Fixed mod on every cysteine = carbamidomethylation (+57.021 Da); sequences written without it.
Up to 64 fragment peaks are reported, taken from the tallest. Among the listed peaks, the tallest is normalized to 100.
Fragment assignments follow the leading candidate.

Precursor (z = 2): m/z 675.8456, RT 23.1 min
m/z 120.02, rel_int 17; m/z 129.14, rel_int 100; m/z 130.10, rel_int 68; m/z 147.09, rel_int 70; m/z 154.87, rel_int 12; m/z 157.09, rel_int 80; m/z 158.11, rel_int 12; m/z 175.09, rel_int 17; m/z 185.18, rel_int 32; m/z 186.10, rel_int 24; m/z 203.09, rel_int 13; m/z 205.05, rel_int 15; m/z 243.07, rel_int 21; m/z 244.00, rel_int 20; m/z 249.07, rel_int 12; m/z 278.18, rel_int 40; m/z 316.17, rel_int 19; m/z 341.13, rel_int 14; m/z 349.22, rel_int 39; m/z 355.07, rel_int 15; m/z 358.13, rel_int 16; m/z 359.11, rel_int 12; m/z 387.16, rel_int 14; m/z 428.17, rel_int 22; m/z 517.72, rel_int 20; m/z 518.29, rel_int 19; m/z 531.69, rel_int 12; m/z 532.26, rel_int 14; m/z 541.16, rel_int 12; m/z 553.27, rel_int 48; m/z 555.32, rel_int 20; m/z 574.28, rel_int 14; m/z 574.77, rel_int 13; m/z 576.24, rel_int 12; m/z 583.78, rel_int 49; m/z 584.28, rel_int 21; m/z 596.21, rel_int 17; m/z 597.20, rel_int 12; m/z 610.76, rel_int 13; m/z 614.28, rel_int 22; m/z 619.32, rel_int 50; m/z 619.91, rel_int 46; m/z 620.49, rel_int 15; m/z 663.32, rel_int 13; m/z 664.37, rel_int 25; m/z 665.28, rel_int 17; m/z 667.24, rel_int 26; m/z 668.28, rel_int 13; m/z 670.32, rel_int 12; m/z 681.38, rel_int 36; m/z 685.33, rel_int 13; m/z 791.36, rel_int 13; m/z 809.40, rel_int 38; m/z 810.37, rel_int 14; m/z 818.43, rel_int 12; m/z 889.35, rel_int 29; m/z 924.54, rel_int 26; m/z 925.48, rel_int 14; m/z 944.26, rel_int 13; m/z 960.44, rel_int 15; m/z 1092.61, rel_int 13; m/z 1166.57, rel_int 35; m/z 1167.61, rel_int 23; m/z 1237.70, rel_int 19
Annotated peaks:
147.09	y1 +K
278.18	y2 +M
349.22	y3 +A
553.27	y5 +GF
681.38	y6 +Q
341.13	y6++
809.40	y7 +K
924.54	y8 +D
555.32	y10++ +GQ
1166.57	y11 +G
583.78	y11++
1237.70	y12 +A
619.32	y12++
185.18	b2 +IA
670.32	b7
129.14	y1-H2O
664.37	y6-NH3
157.09	a2
120.02	imm. F
810.37	y7 M+1
925.48	y8 M+1
1167.61	y11 M+1
Proposed peptides:
* IAGGQDKQGFAMK | high
Mass error: +0.4 ppm | Matched intensity: 52% | Bonds covered: 10 of 12 | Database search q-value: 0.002 | Neutral mass: 1349.677 Da

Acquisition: Sample: Chlamydomonas reinhardtii. Recorded for this sample: material: cells; genotype: expressing Venus-3xFLAG-tagged chloroplast protein; treatment: anti-FLAG affinity purification; medium: TP medium, air bubbling, 150 umol photons m-2 s-1 light; extract: FLAG pull-down eluate, in-gel tryptic digest. The protein sample was treated with trypsin for digestion. Data were collected on Orbitrap Fusion Lumos. Fragment m/z values are accurate only to about 0.5.